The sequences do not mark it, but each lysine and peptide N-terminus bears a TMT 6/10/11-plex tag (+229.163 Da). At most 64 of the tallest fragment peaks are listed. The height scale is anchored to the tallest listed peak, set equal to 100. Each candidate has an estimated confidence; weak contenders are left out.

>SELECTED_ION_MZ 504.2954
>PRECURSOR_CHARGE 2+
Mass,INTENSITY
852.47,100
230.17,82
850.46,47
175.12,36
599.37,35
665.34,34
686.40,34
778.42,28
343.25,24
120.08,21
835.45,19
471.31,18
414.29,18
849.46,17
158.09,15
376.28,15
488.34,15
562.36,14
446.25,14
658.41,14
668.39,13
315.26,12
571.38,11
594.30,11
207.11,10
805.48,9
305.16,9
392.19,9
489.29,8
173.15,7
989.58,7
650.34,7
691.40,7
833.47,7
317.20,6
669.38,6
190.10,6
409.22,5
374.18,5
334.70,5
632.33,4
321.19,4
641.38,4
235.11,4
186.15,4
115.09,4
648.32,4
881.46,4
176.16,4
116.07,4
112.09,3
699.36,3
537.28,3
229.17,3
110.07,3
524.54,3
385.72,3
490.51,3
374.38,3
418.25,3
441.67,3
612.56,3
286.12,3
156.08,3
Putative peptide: LAGQSFR (confident)
Modifications: only the fixed ones; Error: -0.0 ppm; Bonds covered: 6 of 6; Stretches of unproven order: none
Peak annotations:
112.09 → immonium R-NH3
120.08 → immonium F
158.09 → y(1)-NH3
175.12 → y(1)
230.17 → tag ion
305.16 → y(2)-NH3
315.26 → a(1)
343.25 → b(1)
392.19 → y(3)-NH3
409.22 → y(3)
414.29 → b(2)
471.31 → b(3)
537.28 → y(4)
571.38 → a(4)
594.30 → y(5)
599.37 → b(4)
648.32 → y(6)-NH3
658.41 → a(5)
665.34 → y(6)
668.39 → b(5)-H2O
669.38 → b(5)-NH3
686.40 → b(5)
805.48 → a(6)
833.47 → b(6)

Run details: Material from Canis lupus familiaris was analysed. APEX2 biotin-phenol labelling, SP3 digestion with trypsin, TMT10plex labelling, high-pH fractionation into 6 fractions, nanoLC on Orbitrap Fusion Lumos, data-dependent acquisition. Recorded for this sample: strain: MDCK-II. Digested with trypsin. MS used: Orbitrap Fusion Lumos.